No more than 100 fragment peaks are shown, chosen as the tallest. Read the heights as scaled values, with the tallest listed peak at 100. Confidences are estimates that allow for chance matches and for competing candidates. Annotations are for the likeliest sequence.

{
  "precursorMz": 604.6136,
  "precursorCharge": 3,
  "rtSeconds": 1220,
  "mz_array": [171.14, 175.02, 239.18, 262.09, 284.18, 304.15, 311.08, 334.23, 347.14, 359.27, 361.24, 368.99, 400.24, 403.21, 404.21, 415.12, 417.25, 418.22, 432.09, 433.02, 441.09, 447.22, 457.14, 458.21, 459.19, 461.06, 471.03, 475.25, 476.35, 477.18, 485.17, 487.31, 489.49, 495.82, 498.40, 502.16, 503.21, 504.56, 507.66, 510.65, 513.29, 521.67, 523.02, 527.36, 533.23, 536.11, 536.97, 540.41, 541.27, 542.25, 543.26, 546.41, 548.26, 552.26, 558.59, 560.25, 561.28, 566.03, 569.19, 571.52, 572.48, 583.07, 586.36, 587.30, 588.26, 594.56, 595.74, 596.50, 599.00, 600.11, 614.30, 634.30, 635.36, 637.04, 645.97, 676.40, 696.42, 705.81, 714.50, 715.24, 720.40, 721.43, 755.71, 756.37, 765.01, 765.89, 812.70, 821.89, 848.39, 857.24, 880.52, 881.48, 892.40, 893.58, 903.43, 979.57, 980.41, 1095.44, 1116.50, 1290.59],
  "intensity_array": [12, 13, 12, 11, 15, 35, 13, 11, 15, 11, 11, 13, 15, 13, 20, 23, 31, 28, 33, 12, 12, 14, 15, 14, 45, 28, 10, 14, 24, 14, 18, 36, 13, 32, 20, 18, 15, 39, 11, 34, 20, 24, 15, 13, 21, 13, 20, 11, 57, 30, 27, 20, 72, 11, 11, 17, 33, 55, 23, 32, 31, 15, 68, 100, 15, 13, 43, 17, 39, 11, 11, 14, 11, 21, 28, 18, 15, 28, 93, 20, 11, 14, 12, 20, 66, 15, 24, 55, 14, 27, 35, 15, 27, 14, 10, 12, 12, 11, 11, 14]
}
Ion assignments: {"y1": 175.02, "y2": 304.15, "y4": 533.23, "y5": 634.30, "y6": 721.43, "y8": 892.40, "y9": 979.57, "y10": 1116.50, "y12": 1290.59, "y12 2+": 645.97, "y13 2+": 714.50, "y14 2+": 765.01, "y14 3+": 510.65, "y15 3+": 548.26, "y16 2+": 857.24, "b2": 171.14, "b3": 284.18, "b7": 696.42, "b8 2+": 417.25, "b9 2+": 461.06, "b10 2+": 489.49, "b11 2+": 546.41, "precursor-H2O 3+": 599.00, "y8 13C": 893.58}
Candidate: VALTHSSHSGNSTN[Deamidated]NER - tentative; VALTHSSHSGNSTNN[Deamidated]ER - tentative

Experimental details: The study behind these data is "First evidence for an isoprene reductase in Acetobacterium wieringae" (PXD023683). Sample details: organism: enrichment culture (Acetobacterium wieringae and Comamonas sp.); material: cells; medium: H2/bicarbonate minimal medium; treatment: no isoprene; time: 10 days. Proteolysis was carried out with trypsin. Note that the data were acquired on Orbitrap Fusion Lumos with HCD fragmentation. The fragment scans are low resolution (about ±0.5 m/z).